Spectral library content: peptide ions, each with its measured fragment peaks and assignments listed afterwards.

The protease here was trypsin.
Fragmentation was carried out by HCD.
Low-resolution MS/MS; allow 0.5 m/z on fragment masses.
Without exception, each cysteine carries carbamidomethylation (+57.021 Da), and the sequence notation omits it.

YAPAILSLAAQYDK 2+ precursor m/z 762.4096
129.1 273 y1-H2O
133.0 176
136.1 610
141.0 333
147.1 180 y1
159.0 119
169.0 999
170.1 155
201.0 199
207.1 432 a2
211.1 205
227.1 214
244.0 264
249.0 130
254.3 269
257.1 148
261.1 138
264.9 134
279.0 125
282.0 225
288.0 129
296.1 168
309.9 141
325.2 241
351.1 120
375.0 120 a4
376.8 400
381.1 276
397.1 169
402.9 126
404.9 176 y7^2
425.0 120 y3
441.2 251
455.8 139
466.3 124
471.0 150
538.0 120
546.2 331
553.1 212 y4
585.3 170
605.4 129
616.1 120
624.2 334 y5
645.7 185
652.3 211
653.2 180
655.9 279
658.1 118
695.3 412 y6
744.3 145
808.3 411 y7
822.4 150
895.4 805 y8
922.4 214
992.5 133
1008.5 944 y9
1009.4 174 y9 M+1
1024.9 125
1061.5 123
1121.4 306 y10
1192.7 252 y11
1193.6 187 y11 M+1
1209.4 123
1290.1 133
Chance of being right: 99%

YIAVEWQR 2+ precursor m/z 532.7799
110.0 137
120.0 102
129.1 229
130.1 72
131.1 56
136.1 890
137.0 44
147.1 45
157.1 190 y1-H2O
158.1 46
159.2 43
171.1 99
173.0 58
175.1 183 y1
178.0 84
199.0 52
201.1 42
217.1 53
229.1 55
233.0 70
235.0 65
242.1 49
244.1 47
249.1 517 a2
250.1 116
251.0 57
251.9 46
270.3 43
277.1 243 b2
278.0 67
286.1 115 y2-NH3
292.0 53
295.1 61
315.0 50
357.2 41
360.1 53
371.1 54
372.7 46
429.2 41 b4-H2O
449.2 45
455.0 44
462.3 54
472.1 140 y3-NH3
477.1 82
486.1 60
489.1 222 y3
489.4 72
514.2 59
520.3 42
550.4 55
590.3 41
618.2 170 y4
619.2 68 y4 M+1
661.2 68
692.5 51
717.3 227 y5
724.3 73
753.2 43
771.3 64 y6-NH3
788.4 999 y6
788.8 59
789.2 424
901.4 128 y7
902.5 62 y7 M+1
Chance of being right: 99%